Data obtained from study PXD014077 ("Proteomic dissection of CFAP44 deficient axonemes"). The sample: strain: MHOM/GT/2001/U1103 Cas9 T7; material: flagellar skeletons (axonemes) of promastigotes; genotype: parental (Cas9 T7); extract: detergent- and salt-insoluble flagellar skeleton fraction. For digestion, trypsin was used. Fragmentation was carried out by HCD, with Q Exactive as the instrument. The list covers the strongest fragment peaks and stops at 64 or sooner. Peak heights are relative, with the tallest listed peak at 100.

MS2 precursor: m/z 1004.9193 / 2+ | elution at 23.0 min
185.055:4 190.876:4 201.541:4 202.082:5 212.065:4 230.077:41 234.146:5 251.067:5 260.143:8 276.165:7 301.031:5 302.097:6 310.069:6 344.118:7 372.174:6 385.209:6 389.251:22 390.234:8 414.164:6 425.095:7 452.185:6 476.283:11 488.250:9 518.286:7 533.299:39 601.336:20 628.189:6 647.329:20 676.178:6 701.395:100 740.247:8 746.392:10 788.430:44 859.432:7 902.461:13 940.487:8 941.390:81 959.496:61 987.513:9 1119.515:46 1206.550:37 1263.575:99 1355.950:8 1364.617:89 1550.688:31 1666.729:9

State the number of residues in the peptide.
20 residues.

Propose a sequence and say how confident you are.
NDNDGETGSC[+57.0215]GNSPAGSLTR (99%)

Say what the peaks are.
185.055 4 ?
190.876 4 ?
201.541 4 ?
202.082 5 a(2)
212.065 4 b(2)-H2O
230.077 41 b(2)
234.146 5 ?
251.067 5 ?
260.143 8 ?
276.165 7 y(2)
301.031 5 ?
302.097 6 int(DGE)
310.069 6 ?
344.118 7 b(3)
372.174 6 ?
385.209 6 ?
389.251 22 y(3)
390.234 8 ?
414.164 6 ?
425.095 7 ?
452.185 6 ?
476.283 11 y(4)
488.250 9 ?
518.286 7 ?
533.299 39 y(5)
601.336 20 ?
628.189 6 b(6)-NH3
647.329 20 ?
676.178 6 ?
701.395 100 y(7)
740.247 8 ?
746.392 10 ?
788.430 44 y(8)
859.432 7 ?
902.461 13 y(9)
940.487 8 ?
941.390 81 ?
959.496 61 y(10)
987.513 9 ?
1119.515 46 y(11)
1206.550 37 y(12)
1263.575 99 y(13)
1355.950 8 ?
1364.617 89 y(14)
1550.688 31 y(16)
1666.729 9 ?

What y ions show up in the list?
y2, y3, y4, y5, y7, y8, y9, y10, y11, y12, y13, y14 and y16.